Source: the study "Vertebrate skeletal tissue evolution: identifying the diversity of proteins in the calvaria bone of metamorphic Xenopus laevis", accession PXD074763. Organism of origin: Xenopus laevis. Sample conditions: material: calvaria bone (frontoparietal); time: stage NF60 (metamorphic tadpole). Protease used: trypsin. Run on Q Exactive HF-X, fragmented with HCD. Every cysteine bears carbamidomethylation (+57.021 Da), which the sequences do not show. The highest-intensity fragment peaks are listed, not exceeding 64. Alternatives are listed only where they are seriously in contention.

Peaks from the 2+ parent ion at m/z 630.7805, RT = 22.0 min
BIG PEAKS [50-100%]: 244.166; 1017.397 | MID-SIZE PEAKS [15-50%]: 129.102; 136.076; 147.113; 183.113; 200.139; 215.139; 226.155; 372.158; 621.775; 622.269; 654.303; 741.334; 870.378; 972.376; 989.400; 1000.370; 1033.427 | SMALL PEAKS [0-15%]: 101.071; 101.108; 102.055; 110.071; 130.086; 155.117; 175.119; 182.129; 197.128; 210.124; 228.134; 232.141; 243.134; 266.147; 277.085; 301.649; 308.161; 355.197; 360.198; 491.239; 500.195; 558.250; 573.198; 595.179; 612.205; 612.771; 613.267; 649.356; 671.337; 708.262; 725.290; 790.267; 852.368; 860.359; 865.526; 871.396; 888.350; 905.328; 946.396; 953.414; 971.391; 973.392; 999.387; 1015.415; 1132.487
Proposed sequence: QVSCDIYEPK + a sodium ion in place of a proton (+21.982 Da) (site open)
Assignment confidence: fairly high
Peak annotations: 101.071 -> a1, 101.108 -> immonium K, 102.055 -> immonium E, 129.102 -> y1-H2O, 130.086 -> y1-NH3, 136.076 -> immonium Y, 147.113 -> y1, 200.139 -> a2, 210.124 -> b2-H2O, 226.155 -> y2-H2O, 228.134 -> b2, 244.166 -> y2, 355.197 -> y3-H2O, 595.179 -> b5-NH3, 612.205 -> b5, 621.775 -> prec-H2O^2+, 622.269 -> prec-NH3^2+, 649.356 -> y5, 708.262 -> b6-NH3, 725.290 -> b6, 860.359 -> a7, 888.350 -> b7, 946.396 -> y7, 989.400 -> a8, 999.387 -> b8-H2O, 1000.370 -> b8-NH3, 1015.415 -> y8-H2O, 1017.397 -> b8, 1033.427 -> y8, 1132.487 -> y9